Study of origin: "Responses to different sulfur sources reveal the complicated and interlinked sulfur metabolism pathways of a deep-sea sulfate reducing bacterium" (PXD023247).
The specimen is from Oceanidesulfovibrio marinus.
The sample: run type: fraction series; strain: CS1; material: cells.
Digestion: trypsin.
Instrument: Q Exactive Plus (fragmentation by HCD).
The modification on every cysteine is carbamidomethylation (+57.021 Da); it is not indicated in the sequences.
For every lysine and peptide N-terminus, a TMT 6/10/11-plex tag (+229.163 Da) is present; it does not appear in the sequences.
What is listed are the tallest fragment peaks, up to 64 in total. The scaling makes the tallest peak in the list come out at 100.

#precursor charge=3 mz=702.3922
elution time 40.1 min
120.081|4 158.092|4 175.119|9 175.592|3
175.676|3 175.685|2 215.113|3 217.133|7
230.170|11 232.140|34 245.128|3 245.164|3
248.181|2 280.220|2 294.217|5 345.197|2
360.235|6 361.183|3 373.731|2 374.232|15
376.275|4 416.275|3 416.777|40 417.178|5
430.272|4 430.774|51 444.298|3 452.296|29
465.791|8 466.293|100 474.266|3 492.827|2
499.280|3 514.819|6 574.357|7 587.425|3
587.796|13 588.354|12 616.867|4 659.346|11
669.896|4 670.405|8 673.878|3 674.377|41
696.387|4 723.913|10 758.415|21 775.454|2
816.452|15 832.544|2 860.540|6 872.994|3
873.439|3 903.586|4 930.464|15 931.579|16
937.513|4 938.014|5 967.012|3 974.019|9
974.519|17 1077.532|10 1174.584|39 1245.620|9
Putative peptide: KCLAPFGDVANLEGR
Match probability: 99%
Modifications: only the fixed ones; Monoisotopic mass: 2104.1505 Da; Error: +2.0 ppm; Bonds covered: 13 of 14; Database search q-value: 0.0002; Neutral mass: 2104.155 Da; Stretches of unproven order: A10-N11
Peak labels:
ion	m/z
y1+	175.119
y2+	232.140
y3+	361.183
y4+	474.266
y6+	659.346
y7+	758.415
y8+	873.439
y9+	930.464
y10+	1077.532
y11+	1174.584
y11++	587.796
y12+	1245.620
b1+	587.425
b1++	294.217
b2++	374.232
b3+	860.540
b3++	430.774
b4+	931.579
b4++	466.293
b5++	514.819
b6++	588.354
b7++	616.867
b8++	674.377
b9++	723.913
b11++	816.452
b12++	872.994
b13++	937.513
y1-NH3+	158.092
y2-NH3+	215.113
a3+	832.544
a4+	903.586
parent-H2O+++	696.387
int. PF-CO	217.133
int. PF	245.128
int. PFGD	417.178
immonium F	120.081
whole tag	230.170
b13++ isotope	938.014